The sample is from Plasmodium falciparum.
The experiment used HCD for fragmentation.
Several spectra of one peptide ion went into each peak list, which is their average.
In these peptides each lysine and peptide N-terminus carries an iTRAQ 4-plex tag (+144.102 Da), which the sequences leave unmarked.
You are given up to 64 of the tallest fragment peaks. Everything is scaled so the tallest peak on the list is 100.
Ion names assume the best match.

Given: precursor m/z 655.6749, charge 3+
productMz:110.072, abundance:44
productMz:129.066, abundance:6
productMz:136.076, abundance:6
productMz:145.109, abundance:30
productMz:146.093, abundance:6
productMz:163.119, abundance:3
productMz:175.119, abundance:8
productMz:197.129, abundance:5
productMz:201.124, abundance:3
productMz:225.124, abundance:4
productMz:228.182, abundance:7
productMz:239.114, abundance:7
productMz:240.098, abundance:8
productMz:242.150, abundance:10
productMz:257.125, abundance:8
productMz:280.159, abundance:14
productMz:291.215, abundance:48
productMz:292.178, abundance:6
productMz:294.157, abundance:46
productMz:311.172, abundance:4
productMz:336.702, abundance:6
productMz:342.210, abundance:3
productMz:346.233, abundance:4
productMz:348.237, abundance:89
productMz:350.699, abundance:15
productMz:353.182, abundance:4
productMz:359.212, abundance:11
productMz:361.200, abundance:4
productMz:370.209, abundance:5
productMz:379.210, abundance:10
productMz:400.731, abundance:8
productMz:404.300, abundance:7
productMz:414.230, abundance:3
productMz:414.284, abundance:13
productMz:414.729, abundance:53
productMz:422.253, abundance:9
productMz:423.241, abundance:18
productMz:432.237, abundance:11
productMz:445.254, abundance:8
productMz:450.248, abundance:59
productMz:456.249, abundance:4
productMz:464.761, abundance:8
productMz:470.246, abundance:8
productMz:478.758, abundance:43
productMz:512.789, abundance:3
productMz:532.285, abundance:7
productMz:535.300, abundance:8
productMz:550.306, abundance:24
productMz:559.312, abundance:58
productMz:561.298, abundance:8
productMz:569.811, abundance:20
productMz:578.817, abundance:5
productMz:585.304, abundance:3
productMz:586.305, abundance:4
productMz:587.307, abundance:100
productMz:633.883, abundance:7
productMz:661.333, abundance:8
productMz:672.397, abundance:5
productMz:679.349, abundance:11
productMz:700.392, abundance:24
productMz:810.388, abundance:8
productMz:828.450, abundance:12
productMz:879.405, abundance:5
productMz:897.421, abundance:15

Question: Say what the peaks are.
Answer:
291.22,y1
348.24,y2
292.18,b1
379.21,b2
450.25,b3
587.31,b4
294.16,b4 2+
700.39,b5
350.70,b5 2+
828.45,b6
414.73,b6 2+
478.76,b7 2+
535.30,b8 2+
578.82,b9 2+
445.25,y3-NH3
532.29,y4-NH3
661.33,y5-NH3
879.41,y7-NH3
361.20,b2-H2O
432.24,b3-H2O
470.25,b7-NH3 2+
569.81,b9-H2O 2+
422.25,a3
559.31,a4
672.40,a5
201.12,int(LS)
242.15,int(IQ)
257.13,int(QQ)
370.21,int(IQQ)
110.07,H immonium
145.11,cleaved tag

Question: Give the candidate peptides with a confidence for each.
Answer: FSAHIQQLSMESNGK, probability 99%

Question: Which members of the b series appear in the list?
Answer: b1, b2, b3, b4, b5, b6, b7, b8 and b9.